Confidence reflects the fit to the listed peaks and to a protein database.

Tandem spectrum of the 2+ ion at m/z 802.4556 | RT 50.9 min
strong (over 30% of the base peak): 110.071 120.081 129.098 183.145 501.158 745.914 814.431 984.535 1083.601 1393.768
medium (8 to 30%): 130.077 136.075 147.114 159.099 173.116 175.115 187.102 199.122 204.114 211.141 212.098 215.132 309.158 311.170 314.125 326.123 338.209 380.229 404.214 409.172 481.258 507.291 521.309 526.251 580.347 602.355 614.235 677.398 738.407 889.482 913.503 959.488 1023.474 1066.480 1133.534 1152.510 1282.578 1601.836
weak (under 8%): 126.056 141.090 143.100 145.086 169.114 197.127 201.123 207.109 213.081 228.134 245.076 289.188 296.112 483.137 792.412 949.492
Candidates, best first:
1) LPPNVVAVPDVVDAAK: near certain
PTMs: none | Calculated mass: 1602.8981 Da | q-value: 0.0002 | Measured neutral mass: 1602.897 Da | Residues the ladder does not order: P3-V5, P9-D10
Marked peaks: 745.914 = y15 2+, 814.431 = y8, 1393.768 = y14, 1083.601 = y11, 984.535 = y10, 147.114 = y1, 211.141 = b2, 913.503 = y9, 311.170 = int(PNV), 580.347 = int(PNVVAV), 526.251 = int(PDVVD), 507.291 = int(PPNVV), 404.214 = y4, 602.355 = y6, 521.309 = b5, 309.158 = int(PPN), 201.123 = y2-NH3, 289.188 = y3

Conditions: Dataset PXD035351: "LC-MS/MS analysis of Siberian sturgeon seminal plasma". The sample analysed here came from Acipenser baerii. Experimental condition: material: seminal plasma; treatment: LH-RH injection. Peptides were generated by digestion with trypsin. Note that the instrument was Orbitrap Exploris 480.